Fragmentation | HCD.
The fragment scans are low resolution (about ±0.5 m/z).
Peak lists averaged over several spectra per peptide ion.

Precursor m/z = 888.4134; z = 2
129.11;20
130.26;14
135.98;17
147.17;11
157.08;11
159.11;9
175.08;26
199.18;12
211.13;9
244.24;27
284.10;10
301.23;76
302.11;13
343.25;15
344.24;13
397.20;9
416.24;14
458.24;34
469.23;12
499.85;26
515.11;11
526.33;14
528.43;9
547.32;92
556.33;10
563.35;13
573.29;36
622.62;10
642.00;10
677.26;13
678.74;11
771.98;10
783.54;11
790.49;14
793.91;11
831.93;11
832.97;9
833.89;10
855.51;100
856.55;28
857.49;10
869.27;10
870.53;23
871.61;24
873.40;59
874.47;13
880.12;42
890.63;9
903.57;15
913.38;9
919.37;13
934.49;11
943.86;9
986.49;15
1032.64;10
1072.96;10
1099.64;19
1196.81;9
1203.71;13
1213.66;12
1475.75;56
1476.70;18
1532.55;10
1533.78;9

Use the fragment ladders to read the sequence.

Precursor m/z = 888.4134, charge = 2+, neutral mass = 1774.812 Da.

Start at 19.018 (water plus a proton) and follow the y series from the C-terminus:
y1 147.17: +128.15 = K/Q
y2 244.24: +97.07 = P
y3 301.23: +56.99 = G
y4 416.24: +115.01 = D
y5 563.35: +147.11 = F
y6 677.26: +113.91 = N
y7 790.49: +113.23 = L/I
y8 903.57: +113.08 = L/I
y? 1203.71: +300.14 = possibly H + Y, or N + W (order not shown)
From the last y ion to the whole peptide (MH+): 572.11 = an open gap

Series: b; read from: N-terminus; start: a proton (1.007):
b? 343.25: +342.24 = possibly R + W (order not shown)
b? 458.24: +114.99 = D
b? 573.29: +115.05 = D
b? 873.40: +300.11 = possibly H + Y, or N + W (order not shown)
b? 986.49: +113.09 = L/I
b? 1099.64: +113.15 = L/I
b? 1213.66: +114.02 = N
b? 1475.75: +262.09 = possibly D + F, or D + M(+15.99), or M + M, or V + Y (order not shown)
From the last b ion to the whole peptide (MH+, less water): 282.06 = an open gap

Combined: {342.24}DD{300.11}LLNFDGP(K/Q). These steps give only the mass of each gap. Each L may be isoleucine.

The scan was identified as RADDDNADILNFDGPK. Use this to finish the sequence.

- RAD: calculated 342.165, observed 342.24
- NAD: calculated 300.107, observed 300.11
Whole peptide: calculated 1774.812 Da, measured 1774.812.

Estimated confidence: secure, 99%
Marked peaks:
ion	m/z
a1 or y1-18	129.11
y1	147.17
b2-17	211.13
y2	244.24
y3	301.23
b3	343.25
y4	416.24
b4	458.24
b5-17	556.33
y5	563.35
b5	573.29
y6	677.26
y7	790.49
b8	873.40
b8 iso1	874.47
y8	903.57
b9	986.49
b10	1099.64
y11	1203.71
b11	1213.66
b13	1475.75
b13 iso1	1476.70